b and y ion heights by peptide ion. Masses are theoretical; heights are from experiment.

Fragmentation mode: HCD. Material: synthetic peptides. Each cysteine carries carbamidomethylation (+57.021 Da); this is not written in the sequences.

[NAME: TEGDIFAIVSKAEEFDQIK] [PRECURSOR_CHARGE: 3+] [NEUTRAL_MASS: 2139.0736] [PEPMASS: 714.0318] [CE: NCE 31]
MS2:
(147.113; 12) [y1]
(231.098; 100) [b2]
(260.197; 11) [y2]
(288.119; 11) [b3]
(388.255; 10) [y3]
(403.146; 31) [b4]
(503.282; 7) [y4]
(516.230; 7) [b5]
(554.288; 6) [y9^2]
(597.804; 13) [y10^2]
(647.338; 19) [y11^2]
(650.351; 12) [y5]
(663.298; 2) [b6]
(703.880; 18) [y12^2]
(734.336; 3) [b7]
(739.398; 30) [y13^2]
(779.393; 11) [y6]
(812.933; 56) [y14^2]
(847.420; 3) [b8]
(869.475; 18) [y15^2]
(908.436; 16) [y7]
(926.988; 8) [y16^2]
(946.488; 4) [b9]
(955.499; 99) [y17^2]
(979.473; 38) [y8]
(1020.020; 11) [y18^2]
(1107.568; 12) [y9]
(1194.600; 34) [y10]
(1293.668; 22) [y11]
(1406.753; 8) [y12]
(1477.790; 3) [y13]
END

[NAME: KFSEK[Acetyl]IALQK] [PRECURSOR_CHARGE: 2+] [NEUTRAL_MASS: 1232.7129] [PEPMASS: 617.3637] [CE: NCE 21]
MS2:
(147.113; 35) [y1]
(275.171; 29) [y2]
(276.171; 30) [b2]
(363.203; 6) [b3]
(388.255; 17) [y3]
(423.740; 14) [b7^2]
(459.293; 27) [y4]
(480.282; 10) [b8^2]
(492.245; 12) [b4]
(544.311; 8) [b9^2]
(553.316; 21) [y9^2]
(572.377; 15) [y5]
(662.351; 13) [b5]
(742.482; 20) [y6]
(775.435; 23) [b6]
(846.472; 33) [b7]
(871.525; 10) [y7]
(958.557; 73) [y8]
(959.556; 58) [b8]
(1087.615; 37) [b9]
(1105.625; 100) [y9]
END

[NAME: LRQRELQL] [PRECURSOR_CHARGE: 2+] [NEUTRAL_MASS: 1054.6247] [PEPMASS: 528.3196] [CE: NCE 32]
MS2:
(260.160; 2) [y2]
(270.192; 2) [b2]
(277.680; 2) [b4^2]
(342.201; 7) [b5^2]
(398.743; 6) [b6^2]
(462.772; 7) [b7^2]
(471.778; 100) [y7^2]
(658.388; 1) [y5]
(786.447; 6) [y6]
END